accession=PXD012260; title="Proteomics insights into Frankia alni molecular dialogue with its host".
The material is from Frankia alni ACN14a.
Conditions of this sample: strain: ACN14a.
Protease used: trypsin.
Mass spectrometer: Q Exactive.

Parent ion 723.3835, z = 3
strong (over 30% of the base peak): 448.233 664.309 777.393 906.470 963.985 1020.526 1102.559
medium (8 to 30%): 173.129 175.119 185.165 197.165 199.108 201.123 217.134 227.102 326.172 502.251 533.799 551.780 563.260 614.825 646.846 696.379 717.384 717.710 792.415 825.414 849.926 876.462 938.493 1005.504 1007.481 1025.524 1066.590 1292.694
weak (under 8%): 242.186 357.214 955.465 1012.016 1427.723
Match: KLDLDRPVEPEVLTDC(+57.02)LR (very strong)
Elemental formula: C93H158N26O31S | Monoisotopic mass: 2167.1307 Da | Mass error: -0.9 ppm | Share of listed intensity explained: 86% | Bond coverage: 14 of 17 | Protein: Oxidoreductase (FRAAL0401, Q0RTM2) | Residues: 20-37 | Species: Frankia alni | Measured neutral mass: 2167.129 Da
Ion assignments: 175.119 (y1 +R) | 448.233 (y3 +C(+57.02)L) | 563.260 (y4 +D) | 664.309 (y5 +T) | 777.393 (y6 +L) | 876.462 (y7 +V) | 1005.504 (y8 +E) | 1102.559 (y9 +P) | 551.780 (y9^2) | 1427.723 (y12 +PVE) | 792.415 (y13^2 +R) | 849.926 (y14^2 +D) | 906.470 (y15^2 +L) | 963.985 (y16^2 +D) | 1020.526 (y17^2 +L) | 242.186 (b2 +KL) | 357.214 (b3 +D) | 1066.590 (b9) | 533.799 (b9^2) | 1292.694 (b11 +PE) | 646.846 (b11^2) | 696.379 (b12^2 +V) | 955.465 (y16-NH3^2) | 1012.016 (y17-NH3^2) | 717.384 (parent-H2O^3) | 717.710 (parent-NH3^3) | 199.108 (internal EP-CO) | 227.102 (internal EP) | 326.172 (internal PVE)